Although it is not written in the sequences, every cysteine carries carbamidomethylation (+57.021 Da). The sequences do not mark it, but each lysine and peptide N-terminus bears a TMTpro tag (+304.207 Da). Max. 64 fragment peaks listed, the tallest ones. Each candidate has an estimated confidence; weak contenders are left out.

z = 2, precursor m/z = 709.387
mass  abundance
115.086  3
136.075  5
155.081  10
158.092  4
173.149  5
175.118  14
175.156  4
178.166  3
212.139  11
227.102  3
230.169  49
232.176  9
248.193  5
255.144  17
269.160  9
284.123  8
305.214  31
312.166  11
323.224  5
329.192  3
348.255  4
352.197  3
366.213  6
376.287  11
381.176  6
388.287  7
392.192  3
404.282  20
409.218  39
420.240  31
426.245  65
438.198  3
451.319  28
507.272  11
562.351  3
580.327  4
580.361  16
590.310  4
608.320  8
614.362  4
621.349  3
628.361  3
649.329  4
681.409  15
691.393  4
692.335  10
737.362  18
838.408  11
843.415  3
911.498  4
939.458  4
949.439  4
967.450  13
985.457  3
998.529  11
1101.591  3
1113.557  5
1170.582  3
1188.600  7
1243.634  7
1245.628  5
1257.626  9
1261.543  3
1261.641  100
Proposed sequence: DSTETEK 99%
Elemental formula: C47[13C]14H102N10[15N]4O23; Backbone bonds with an ion: 6 of 6; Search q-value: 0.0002; Protein: DENN domain-containing protein 4C (Dennd4c, A6H8H2); Location: 1285-1291; Organism: Mus musculus
Fragment annotation:
| m/z | ion |
|---|---|
| 305.214 | cleaved tag |
| 420.240 | b1 |
| 451.319 | y1 |
| 507.272 | b2 |
| 562.351 | y2-H2O |
| 580.327 | a3 |
| 580.361 | y2 |
| 590.310 | b3-H2O |
| 608.320 | b3 |
| 681.409 | y3 |
| 737.362 | b4 |
| 838.408 | b5 |
| 911.498 | y5 |
| 939.458 | a6 |
| 949.439 | b6-H2O |
| 967.450 | b6 |
| 998.529 | y6 |

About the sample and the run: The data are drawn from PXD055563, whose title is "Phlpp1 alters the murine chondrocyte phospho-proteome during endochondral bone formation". Biological source: Mus musculus. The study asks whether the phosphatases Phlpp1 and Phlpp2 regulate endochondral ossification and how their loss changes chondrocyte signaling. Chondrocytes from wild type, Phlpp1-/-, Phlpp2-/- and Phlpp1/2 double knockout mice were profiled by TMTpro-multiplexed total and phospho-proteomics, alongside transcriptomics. Experimental condition: material: chondrocytes; extract: total protein (unenriched); fraction: 02. Peptides were produced with trypsin as the protease. Run on Orbitrap Fusion Lumos.